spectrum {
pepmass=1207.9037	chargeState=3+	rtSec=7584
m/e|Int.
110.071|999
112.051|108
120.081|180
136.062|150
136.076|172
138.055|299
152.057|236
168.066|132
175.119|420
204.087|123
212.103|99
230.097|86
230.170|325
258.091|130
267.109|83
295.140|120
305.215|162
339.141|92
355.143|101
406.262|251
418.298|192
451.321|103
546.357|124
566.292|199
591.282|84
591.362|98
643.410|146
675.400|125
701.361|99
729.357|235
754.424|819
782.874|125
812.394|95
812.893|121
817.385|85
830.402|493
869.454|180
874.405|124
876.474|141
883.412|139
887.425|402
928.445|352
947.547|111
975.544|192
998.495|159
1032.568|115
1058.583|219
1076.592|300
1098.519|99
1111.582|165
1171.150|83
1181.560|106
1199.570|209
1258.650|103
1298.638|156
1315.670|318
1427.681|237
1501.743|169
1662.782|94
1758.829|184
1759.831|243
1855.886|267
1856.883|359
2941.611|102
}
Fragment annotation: 110.071 is immonium H | 120.081 is immonium F | 136.076 is immonium Y | 175.119 is y1 | 212.103 is int(NP) | 230.097 is int(PC[+57.0215]-28) | 258.091 is int(PC[+57.0215]) | 267.109 is int(EH) | 305.215 is tag ion | 339.141 is int(HSN) | 355.143 is int(PPC[+57.0215]) | 406.262 is b1 | 566.292 is b2 | 591.362 is y5 | 701.361 is a3 | 729.357 is b3 | 754.424 is y6 | 782.874 is b12^2 | 812.394 is b4-18 | 817.385 is b13-18^2 | 830.402 is b4 | 869.454 is y7 | 874.405 is b14-18^2 | 883.412 is b14^2 | 887.425 is b5 | 928.445 is y15^2 | 998.495 is y8 | 1098.519 is b8 | 1111.582 is y9 | 1181.560 is b9-18 | 1199.570 is b9 | 1258.650 is y10 | 1298.638 is b10 | 1315.670 is y11 | 1427.681 is b11 | 1501.743 is y12 | 1758.829 is y14 | 1759.831 is y14 isotope | 1855.886 is y15 | 1856.883 is y15 isotope
Ranking:
1. [+304.2071]-TC[+57.0215]YTGPGGTVEHSNPPC[+57.0215]WGFLEDYAFVVR with an M+1 precursor (confident, 99%)
PTMs: a TMTpro tag on the N-terminus, carbamidomethylation on C2 and carbamidomethylation on C17
Chemical formula: C157[13C]7H235N39[15N]2O48S2
Theoretical neutral mass: 3619.6825 Da
Protein match: Spermatogenesis-associated protein 20 (SPATA20, Q8TB22)
Location: 554-582
Organism: Homo sapiens

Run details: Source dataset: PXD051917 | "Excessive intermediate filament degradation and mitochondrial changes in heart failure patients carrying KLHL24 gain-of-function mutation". Material from Homo sapiens was analysed. Cleaved with trypsin. The measurements used Orbitrap Exploris 480 as the mass spectrometer and HCD for fragmentation.